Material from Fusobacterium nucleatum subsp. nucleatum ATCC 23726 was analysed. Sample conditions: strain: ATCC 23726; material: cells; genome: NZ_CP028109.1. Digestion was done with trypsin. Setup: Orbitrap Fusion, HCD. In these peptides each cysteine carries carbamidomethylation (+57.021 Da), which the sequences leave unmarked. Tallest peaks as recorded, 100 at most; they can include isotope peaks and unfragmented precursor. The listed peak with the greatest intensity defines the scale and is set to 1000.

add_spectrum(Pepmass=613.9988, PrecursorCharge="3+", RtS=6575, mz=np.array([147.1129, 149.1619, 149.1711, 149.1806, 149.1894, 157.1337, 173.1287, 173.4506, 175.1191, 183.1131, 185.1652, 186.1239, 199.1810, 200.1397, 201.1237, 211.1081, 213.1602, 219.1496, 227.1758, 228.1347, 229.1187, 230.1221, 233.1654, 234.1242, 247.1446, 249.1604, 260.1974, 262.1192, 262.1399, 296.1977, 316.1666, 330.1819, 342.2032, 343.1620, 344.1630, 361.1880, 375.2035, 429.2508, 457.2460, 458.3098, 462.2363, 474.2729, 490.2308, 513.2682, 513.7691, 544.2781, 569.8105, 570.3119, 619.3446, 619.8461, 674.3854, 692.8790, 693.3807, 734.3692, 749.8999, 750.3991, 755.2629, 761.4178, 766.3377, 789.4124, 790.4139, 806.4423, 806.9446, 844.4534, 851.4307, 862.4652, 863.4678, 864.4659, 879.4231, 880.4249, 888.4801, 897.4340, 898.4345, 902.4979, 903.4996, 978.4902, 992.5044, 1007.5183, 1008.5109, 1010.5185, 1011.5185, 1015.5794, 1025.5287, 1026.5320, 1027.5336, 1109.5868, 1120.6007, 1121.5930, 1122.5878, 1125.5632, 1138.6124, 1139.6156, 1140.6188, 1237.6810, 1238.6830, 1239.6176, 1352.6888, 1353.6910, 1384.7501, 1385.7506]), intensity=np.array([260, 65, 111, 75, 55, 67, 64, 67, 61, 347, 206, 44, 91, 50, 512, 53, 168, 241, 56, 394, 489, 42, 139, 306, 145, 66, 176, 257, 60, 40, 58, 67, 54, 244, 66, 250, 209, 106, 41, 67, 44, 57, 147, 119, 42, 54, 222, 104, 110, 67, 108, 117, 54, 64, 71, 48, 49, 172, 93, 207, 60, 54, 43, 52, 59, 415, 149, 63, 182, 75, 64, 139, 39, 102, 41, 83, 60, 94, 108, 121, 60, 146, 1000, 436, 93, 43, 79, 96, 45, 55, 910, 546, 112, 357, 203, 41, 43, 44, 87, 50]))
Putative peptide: LDLNFVIYTSREELK - 0.99
Modified residues: none
Precursor mass error: -1.8 ppm
Backbone bonds with an ion: 11 of 14
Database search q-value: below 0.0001
Organism: Fusobacterium nucleatum
Neutral mass: 1838.975 Da
Order not fixed by the main ion series: L1-D2, R11-E13
Annotated peaks: {"1025.5287": "y8", "1138.6124": "y9", "1139.6156": "y9 M+1", "201.1237": "a2", "229.1187": "b2", "1026.5320": "y8 M+1", "862.4652": "y7", "228.1347": "LN internal", "1237.6810": "y10", "234.1242": "NF-CO internal", "147.1129": "y1", "262.1192": "NF internal", "361.1880": "NFV internal", "343.1620": "DLN internal", "219.1496": "FV-CO internal", "569.8105": "y9 2+", "375.2035": "LNF internal", "185.1652": "VI-CO internal", "1238.6830": "y10 M+1", "260.1974": "y2", "761.4178": "y6", "213.1602": "VI internal", "863.4678": "y7 M+1", "490.2308": "DLNF internal", "247.1446": "FV internal", "513.2682": "y8 2+", "692.8790": "y11 2+", "1140.6188": "y9 M+2", "619.3446": "y10 2+", "1008.5109": "y8-NH3", "674.3854": "y5", "570.3119": "y9 2+ M+1", "1121.5930": "y9-NH3", "1007.5183": "y8-H2O", "1027.5336": "y8 M+2", "1384.7501": "y11", "1120.6007": "y9-H2O", "749.8999": "y12 2+", "619.8461": "y10 2+ M+1", "344.1630": "DLN internal M+1", "864.4659": "y7 M+2", "474.2729": "LNFV internal", "342.2032": "b3", "806.4423": "y13 2+", "693.3807": "y11 2+ M+1", "211.1081": "b2-H2O", "844.4534": "y7-H2O", "200.1397": "LN-CO internal", "1385.7506": "y11 M+1", "750.3991": "y12 2+ M+1", "1122.5878": "y9-NH3 M+1", "806.9446": "y13 2+ M+1", "230.1221": "b2 M+1", "513.7691": "y8 2+ M+1"}